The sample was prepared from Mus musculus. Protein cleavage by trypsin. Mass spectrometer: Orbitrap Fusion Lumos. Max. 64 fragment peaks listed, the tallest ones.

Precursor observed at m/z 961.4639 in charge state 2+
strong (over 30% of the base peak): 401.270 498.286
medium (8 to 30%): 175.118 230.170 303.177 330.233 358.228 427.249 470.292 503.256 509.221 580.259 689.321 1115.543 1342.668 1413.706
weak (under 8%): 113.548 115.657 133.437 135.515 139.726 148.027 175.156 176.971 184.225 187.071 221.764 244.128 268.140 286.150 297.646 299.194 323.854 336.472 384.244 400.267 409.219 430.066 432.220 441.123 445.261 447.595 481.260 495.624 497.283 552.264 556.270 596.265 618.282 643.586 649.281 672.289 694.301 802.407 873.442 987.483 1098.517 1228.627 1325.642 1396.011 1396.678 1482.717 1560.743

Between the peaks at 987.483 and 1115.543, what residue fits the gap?
The gap is 128.060, which matches glutamine (Q), residue mass 128.059.

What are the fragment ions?
175.118 → y1
187.071 → int(AD)
230.170 → whole tag
286.150 → y2-NH3
303.177 → y2
330.233 → a1
358.228 → b1
432.220 → y3
503.256 → y4
509.221 → b2
552.264 → a3
580.259 → b3
618.282 → y5
672.289 → y6-NH3
689.321 → y6
694.301 → b4
802.407 → y7
873.442 → y8
987.483 → y9
1098.517 → y10-NH3
1115.543 → y10
1228.627 → y11
1325.642 → y12-NH3
1342.668 → y12
1396.678 → y13-NH3
1413.706 → y13

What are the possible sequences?
[TMT6plex]-QC[Trioxidation]ANLQNAIADAEQR
Assignment confidence: very likely